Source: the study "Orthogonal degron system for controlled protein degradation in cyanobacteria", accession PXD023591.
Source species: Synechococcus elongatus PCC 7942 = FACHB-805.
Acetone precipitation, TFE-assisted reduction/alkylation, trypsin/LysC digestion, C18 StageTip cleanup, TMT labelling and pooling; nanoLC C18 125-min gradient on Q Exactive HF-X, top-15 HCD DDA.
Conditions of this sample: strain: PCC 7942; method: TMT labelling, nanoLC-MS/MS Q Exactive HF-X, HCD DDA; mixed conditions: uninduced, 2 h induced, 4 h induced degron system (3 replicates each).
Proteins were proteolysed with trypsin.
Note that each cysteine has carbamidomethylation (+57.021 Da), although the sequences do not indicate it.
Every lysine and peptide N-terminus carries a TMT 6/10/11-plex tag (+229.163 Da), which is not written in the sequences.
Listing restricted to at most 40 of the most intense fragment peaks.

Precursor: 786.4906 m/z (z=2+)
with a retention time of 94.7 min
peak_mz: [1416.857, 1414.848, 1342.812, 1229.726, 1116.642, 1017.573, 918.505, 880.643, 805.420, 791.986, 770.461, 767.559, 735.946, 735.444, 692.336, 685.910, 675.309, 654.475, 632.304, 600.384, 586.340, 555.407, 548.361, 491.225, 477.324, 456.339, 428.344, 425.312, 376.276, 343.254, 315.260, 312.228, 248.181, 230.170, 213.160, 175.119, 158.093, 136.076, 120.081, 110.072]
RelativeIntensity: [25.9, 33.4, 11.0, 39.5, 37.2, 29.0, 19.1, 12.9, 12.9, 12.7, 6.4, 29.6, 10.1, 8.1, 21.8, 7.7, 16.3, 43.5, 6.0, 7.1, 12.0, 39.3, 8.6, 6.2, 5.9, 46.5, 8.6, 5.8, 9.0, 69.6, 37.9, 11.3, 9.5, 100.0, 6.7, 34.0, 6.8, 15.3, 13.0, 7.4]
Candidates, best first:
- LIVVILPSFGER	near certain, 99%
Mass error: +1.1 ppm
Bonds covered: 7 of 11
Protein: Cysteine synthase (Synpcc7942_1466, Q31N73)
Measured neutral mass: 1570.967 Da
Peak assignments:
120.08,imm(F)
158.09,y(1)-NH3
175.12,y(1)
213.16,IV internal
230.17,tag ion
312.23,IVV internal
315.26,a(1)
343.25,b(1)
425.31,IVVI internal
428.34,a(2)
456.34,b(2)
491.23,y(4)-NH3
555.41,b(3)
654.48,b(4)
675.31,y(6)-NH3
692.34,y(6)
767.56,b(5)
805.42,y(7)
880.64,b(6)
918.51,y(8)
1017.57,y(9)
1116.64,y(10)
1229.73,y(11)